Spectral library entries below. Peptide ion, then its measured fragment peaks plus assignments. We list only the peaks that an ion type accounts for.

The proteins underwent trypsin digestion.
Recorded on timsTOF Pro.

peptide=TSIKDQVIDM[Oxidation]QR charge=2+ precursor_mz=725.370
- 430.262 16 "b4"
- 450.210 22 "y3"
- 501.236 25 "y4-CH4SO"
- 527.289 14 "b5-H2O"
- 542.788 41 "y9-CH4SO²⁺"
- 545.289 68 "b5"
- 565.238 52 "y4"
- 566.273 16 "y9-NH3²⁺"
- 574.789 94 "y9²⁺"
- 614.325 23 "y5-CH4SO"
- 631.328 76 "y10²⁺"
- 665.843 13 "y11-H2O²⁺"
- 673.343 35 "b6"
- 674.846 14 "y11²⁺"
- 675.347 22 "y11²⁺+i"
- 678.323 116 "y5"
- 713.390 31 "y6-CH4SO"
- 772.423 31 "b7"
- 777.390 86 "y6"
- 885.507 17 "b8"
- 888.421 18 "y7-NH3"
- 905.447 67 "y7"
- 956.478 86 "y8-CH4SO"
- 1020.471 213 "y8"
- 1084.568 14 "y9-CH4SO"
- 1148.568 80 "y9"
- 1261.651 143 "y10"
- 1449.733 1000 "p"
How sure: near certain, 99%

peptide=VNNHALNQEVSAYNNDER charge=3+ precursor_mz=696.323
- 304.162 36 "y2"
- 328.160 34 "b3"
- 382.200 37 "b7²⁺"
- 465.223 51 "b4"
- 510.746 158 "b9²⁺"
- 533.235 57 "y4"
- 536.252 143 "b5"
- 621.349 38 "a6"
- 630.244 54 "y5-NH3"
- 632.315 50 "b6-NH3"
- 647.275 255 "y5"
- 649.339 207 "b6"
- 746.347 55 "b7-NH3"
- 763.383 203 "b7"
- 810.335 381 "y6"
- 873.428 55 "b8-H2O"
- 881.371 195 "y7"
- 891.446 259 "b8"
- 950.378 95 "y8-H2O"
- 968.404 1000 "y8"
- 1003.464 39 "b9-NH3"
- 1020.484 250 "b9"
- 1067.480 66 "y9"
- 1102.538 66 "b10-NH3"
- 1196.512 71 "y10"
How sure: near certain, 99%

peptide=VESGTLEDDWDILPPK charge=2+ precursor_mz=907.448
- 316.149 110 "b3"
- 341.218 1000 "y3"
- 355.159 74 "b4-H2O"
- 454.303 92 "y4"
- 474.213 65 "b5"
- 569.293 129 "b6-H2O"
- 587.303 195 "b6"
- 682.415 72 "y6"
- 868.495 94 "y7"
- 1098.547 492 "y9"
- 1227.585 457 "y10"
- 1340.673 91 "y11"
- 1342.572 92 "b12-H2O"
- 1360.590 136 "b12"
- 1441.717 100 "y12"
- 1567.764 210 "y14-H2O"
- 1585.770 518 "y14"
- 1714.809 193 "y15"
- 1813.882 741 "p"
How sure: near certain, 99%

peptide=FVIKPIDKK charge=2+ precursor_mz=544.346
- 247.143 55 "b2"
- 275.207 95 "y2"
- 300.693 44 "y5²⁺"
- 326.169 84 "internal PID"
- 373.204 40 "y3-NH3"
- 390.234 168 "y3"
- 454.266 108 "internal KPID"
- 503.317 103 "y4"
- 582.360 250 "y5-H2O"
- 585.374 49 "b5"
- 600.369 1000 "y5"
- 710.450 95 "y6-H2O"
- 728.468 265 "y6"
- 841.548 42 "y7"
- 940.609 75 "y8"
How sure: near certain, 99%